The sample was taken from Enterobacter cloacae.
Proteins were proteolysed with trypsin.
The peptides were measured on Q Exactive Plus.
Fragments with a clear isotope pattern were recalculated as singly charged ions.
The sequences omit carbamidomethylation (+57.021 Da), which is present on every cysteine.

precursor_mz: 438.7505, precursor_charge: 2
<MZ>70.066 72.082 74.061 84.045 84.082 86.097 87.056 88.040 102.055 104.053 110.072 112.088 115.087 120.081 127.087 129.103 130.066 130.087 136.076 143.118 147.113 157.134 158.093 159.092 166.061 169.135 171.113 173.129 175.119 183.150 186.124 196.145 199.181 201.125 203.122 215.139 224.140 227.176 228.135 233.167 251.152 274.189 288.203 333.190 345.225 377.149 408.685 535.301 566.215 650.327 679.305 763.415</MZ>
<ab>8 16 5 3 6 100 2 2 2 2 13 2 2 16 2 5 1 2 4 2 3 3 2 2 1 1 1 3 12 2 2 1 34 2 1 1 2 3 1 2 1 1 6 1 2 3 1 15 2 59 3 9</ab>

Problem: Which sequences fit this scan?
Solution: LIDFNVR
Probability: 0.95

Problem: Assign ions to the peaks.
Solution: imm(L/I) at 86.097, y5+ at 650.327, a2+ at 199.181, imm(F) at 120.081, imm(V) at 72.082, y4+ at 535.301, y1+ at 175.119, y6+ at 763.415, b2+ at 227.176, int DFN at 377.149, imm(R-NH3) at 112.088, y1-NH3+ at 158.093, imm(N) at 87.056, imm(D) at 88.040, y2+ at 274.189

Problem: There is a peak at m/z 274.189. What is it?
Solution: At m/z 274.189 the ion is y2+, which denotes the last 2 residues (VR), charge 1+.

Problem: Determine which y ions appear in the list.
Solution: y1, y2, y4, y5 and y6.

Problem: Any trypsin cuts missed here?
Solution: Missed sites: 0.

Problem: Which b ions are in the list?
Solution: b2.